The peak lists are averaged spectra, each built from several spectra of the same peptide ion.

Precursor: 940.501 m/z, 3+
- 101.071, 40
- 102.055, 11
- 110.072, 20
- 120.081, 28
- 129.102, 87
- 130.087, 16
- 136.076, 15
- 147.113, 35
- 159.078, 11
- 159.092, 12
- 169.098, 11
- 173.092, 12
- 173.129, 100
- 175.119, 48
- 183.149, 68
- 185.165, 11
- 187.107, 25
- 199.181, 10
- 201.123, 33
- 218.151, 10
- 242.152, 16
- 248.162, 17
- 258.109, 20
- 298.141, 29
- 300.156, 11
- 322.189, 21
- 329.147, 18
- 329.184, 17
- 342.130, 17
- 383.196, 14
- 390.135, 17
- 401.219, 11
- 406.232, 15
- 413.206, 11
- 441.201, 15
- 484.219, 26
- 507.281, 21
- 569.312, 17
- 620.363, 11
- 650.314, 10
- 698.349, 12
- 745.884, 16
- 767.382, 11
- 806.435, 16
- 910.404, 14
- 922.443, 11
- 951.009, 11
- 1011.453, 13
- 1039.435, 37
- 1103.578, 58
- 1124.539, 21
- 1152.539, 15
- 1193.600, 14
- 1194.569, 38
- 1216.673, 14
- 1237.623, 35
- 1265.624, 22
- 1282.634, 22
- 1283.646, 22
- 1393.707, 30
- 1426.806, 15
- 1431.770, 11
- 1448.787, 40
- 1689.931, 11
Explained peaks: 147.113 (y(1) +K), 248.162 (y(2) +T), 406.232 (y(4) +SA), 507.281 (y(5) +T), 620.363 (y(6) +L), 806.435 (y(7) +W), 1103.578 (y(10) +PAE), 1216.673 (y(11) +L), 1426.806 (y(13) +PI), 201.123 (b(2) +SL), 329.184 (b(3) +Q), 650.314 (b(6) +E(na)AV), 910.404 (b(8) +ME), 1039.435 (b(9) +E), 1152.539 (b(10) +I), 1265.624 (b(11) +I), 1393.707 (b(12) +K), 745.884 (b(13) 2+ +P), 129.102 (y(1)-H2O), 130.087 (y(1)-NH3), 173.129 (a(2)), 1011.453 (a(9)), 1124.539 (a(10)), 1237.623 (a(11)), 298.141 (int. PAE), 390.135 (int. MEE), 401.219 (int. WLT), 484.219 (int. PAEW), 698.349 (int. PAEWLT), 101.071 (Imm-Q), 102.055 (Imm-E), 159.092 (Imm-W)
First choice: SLQEAVMEEIIKPILPAEWLTSATK plus a sodium ion in place of a proton (+21.982 Da), site not determined
Certainty: 99%
From protein: S-adenosylmethionine synthase (metK, P0A817) | Species: Escherichia coli

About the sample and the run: The analysed material came from Escherichia coli. The method of fragmentation was HCD.